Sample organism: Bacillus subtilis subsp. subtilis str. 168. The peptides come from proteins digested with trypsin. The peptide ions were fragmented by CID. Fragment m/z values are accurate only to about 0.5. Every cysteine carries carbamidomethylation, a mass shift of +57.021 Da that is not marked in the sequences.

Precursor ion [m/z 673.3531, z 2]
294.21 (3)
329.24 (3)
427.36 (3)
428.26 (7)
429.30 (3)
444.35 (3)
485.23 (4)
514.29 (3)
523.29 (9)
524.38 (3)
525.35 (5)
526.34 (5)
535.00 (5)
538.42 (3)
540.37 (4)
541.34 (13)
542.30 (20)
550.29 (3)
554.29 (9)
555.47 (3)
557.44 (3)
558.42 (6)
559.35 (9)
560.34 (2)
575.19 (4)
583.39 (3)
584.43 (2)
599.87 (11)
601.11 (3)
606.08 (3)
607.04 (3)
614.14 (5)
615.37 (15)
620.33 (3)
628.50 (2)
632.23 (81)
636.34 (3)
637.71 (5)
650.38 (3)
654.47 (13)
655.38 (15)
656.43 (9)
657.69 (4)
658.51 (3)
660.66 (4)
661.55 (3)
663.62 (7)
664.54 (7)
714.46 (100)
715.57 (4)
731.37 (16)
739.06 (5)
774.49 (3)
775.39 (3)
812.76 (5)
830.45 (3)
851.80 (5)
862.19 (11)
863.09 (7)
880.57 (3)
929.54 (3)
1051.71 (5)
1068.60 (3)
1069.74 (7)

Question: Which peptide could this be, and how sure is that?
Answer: IFRVVVPEEEE (high, 99%)

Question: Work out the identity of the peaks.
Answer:
632.23: y5
731.37: y6
830.45: y7
929.54: y8
615.37: b5
714.46: b6
1069.74: b9
599.87: b10²⁺
614.14: y5-H2O
1068.60: y9-NH3
715.57: b6+i